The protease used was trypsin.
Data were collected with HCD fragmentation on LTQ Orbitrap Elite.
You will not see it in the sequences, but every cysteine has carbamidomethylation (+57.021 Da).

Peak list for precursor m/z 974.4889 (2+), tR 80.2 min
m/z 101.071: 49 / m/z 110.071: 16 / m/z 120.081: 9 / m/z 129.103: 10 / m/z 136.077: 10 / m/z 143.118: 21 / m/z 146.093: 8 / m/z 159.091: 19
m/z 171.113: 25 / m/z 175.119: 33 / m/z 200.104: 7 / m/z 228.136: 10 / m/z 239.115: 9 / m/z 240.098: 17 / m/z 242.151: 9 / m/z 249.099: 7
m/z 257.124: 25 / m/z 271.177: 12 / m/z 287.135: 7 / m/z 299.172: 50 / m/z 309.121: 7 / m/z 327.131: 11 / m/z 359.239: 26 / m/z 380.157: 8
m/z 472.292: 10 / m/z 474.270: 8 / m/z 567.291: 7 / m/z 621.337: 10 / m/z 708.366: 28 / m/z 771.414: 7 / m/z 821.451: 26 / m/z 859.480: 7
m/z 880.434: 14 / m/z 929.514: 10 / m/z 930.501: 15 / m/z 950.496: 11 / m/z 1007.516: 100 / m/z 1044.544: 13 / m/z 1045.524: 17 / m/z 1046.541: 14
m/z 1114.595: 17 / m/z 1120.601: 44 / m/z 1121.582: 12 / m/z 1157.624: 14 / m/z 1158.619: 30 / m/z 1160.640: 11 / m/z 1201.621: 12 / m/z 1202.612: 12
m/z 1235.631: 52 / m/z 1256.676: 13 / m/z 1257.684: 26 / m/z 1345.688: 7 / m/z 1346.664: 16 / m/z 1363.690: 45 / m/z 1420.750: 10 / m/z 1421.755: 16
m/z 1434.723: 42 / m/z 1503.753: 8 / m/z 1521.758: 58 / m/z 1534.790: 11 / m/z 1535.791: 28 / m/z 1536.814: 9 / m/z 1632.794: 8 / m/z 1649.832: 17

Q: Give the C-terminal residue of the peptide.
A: It is arginine (R).

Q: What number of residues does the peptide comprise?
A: 18 residues.

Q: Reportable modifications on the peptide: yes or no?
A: No.

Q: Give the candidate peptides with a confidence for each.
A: GLQQSAQDIGEISFDAIR (99%)

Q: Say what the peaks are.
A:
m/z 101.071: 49 immonium Q / m/z 110.071: 16 ? / m/z 120.081: 9 immonium F / m/z 129.103: 10 ? / m/z 136.077: 10 ? / m/z 143.118: 21 a2 / m/z 146.093: 8 ? / m/z 159.091: 19 ?
m/z 171.113: 25 b2 / m/z 175.119: 33 y1 / m/z 200.104: 7 int AQ / m/z 228.136: 10 ? / m/z 239.115: 9 ? / m/z 240.098: 17 ? / m/z 242.151: 9 int LQ / m/z 249.099: 7 ?
m/z 257.124: 25 int QQ / m/z 271.177: 12 a3 / m/z 287.135: 7 int QSA / m/z 299.172: 50 b3 / m/z 309.121: 7 ? / m/z 327.131: 11 ? / m/z 359.239: 26 y3 / m/z 380.157: 8 ?
m/z 472.292: 10 ? / m/z 474.270: 8 y4 / m/z 567.291: 7 b6-H2O / m/z 621.337: 10 y5 / m/z 708.366: 28 y6 / m/z 771.414: 7 ? / m/z 821.451: 26 y7 / m/z 859.480: 7 ?
m/z 880.434: 14 y16-H2O++ / m/z 929.514: 10 ? / m/z 930.501: 15 ? / m/z 950.496: 11 y8 / m/z 1007.516: 100 y9 / m/z 1044.544: 13 ? / m/z 1045.524: 17 ? / m/z 1046.541: 14 ?
m/z 1114.595: 17 ? / m/z 1120.601: 44 y10 / m/z 1121.582: 12 ? / m/z 1157.624: 14 ? / m/z 1158.619: 30 ? / m/z 1160.640: 11 ? / m/z 1201.621: 12 ? / m/z 1202.612: 12 ?
m/z 1235.631: 52 y11 / m/z 1256.676: 13 ? / m/z 1257.684: 26 ? / m/z 1345.688: 7 y12-H2O / m/z 1346.664: 16 y12-NH3 / m/z 1363.690: 45 y12 / m/z 1420.750: 10 ? / m/z 1421.755: 16 ?
m/z 1434.723: 42 y13 / m/z 1503.753: 8 y14-H2O / m/z 1521.758: 58 y14 / m/z 1534.790: 11 ? / m/z 1535.791: 28 ? / m/z 1536.814: 9 ? / m/z 1632.794: 8 y15-NH3 / m/z 1649.832: 17 ?

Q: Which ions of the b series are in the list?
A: b2 and b3.

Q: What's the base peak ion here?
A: m/z 1007.516 is labelled y9, which refers to the last 9 residues (GEISFDAIR), charge 1+.